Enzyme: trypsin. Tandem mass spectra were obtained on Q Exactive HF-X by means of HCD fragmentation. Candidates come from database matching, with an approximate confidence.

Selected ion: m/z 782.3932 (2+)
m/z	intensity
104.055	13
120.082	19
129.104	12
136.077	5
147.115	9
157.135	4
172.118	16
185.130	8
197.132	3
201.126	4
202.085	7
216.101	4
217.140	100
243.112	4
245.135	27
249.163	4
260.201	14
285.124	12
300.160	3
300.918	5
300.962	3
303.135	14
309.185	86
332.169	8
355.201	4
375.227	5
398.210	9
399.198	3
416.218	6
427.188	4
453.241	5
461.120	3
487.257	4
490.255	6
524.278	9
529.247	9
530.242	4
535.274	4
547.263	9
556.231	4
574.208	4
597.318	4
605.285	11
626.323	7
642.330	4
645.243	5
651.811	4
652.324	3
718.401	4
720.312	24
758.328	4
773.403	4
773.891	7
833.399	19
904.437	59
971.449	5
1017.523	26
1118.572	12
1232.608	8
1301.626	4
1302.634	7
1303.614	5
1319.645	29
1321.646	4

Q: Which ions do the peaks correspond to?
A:
217.140  a2+
904.437  y8+
1319.645  y12+
245.135  b2+
1017.523  y9+
720.312  y6+
833.399  y7+
260.201  y2+
303.135  internal-SNT
104.055  imm(M)
1118.572  y10+
285.124  internal-SNT-H2O
129.104  y1-H2O+
605.285  y5+
547.263  b5+
147.115  y1+
529.247  b5-H2O+
332.169  b3+
1232.608  y11+
185.130  internal-IA
773.891  p-NH3++
1302.634  y12-NH3+
202.085  internal-SN
490.255  y4+
416.218  internal-ISNT
375.227  y3+
216.101  internal-NT
201.126  internal-IS
642.330  b6-H2O+
157.135  internal-IA-CO
530.242  b5-NH3+
651.811  y12-NH3++
1301.626  y12-H2O+
461.120  internal-DDDD
300.160  internal-AID

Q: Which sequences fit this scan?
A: MISNTIAIDDDDLK
Match probability: 0.99

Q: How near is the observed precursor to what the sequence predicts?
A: That is an error of +14.1 ppm, since the calculated m/z is 782.3822.

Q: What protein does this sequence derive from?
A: PTS sugar transporter subunit IIB (RAK27_14610, A0AAW9K9T7, Carnobacterium maltaromaticum), residues 117 to 130.

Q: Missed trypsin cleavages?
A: No missed sites.

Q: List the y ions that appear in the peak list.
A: y1, y2, y3, y4, y5, y6, y7, y8, y9, y10, y11 and y12.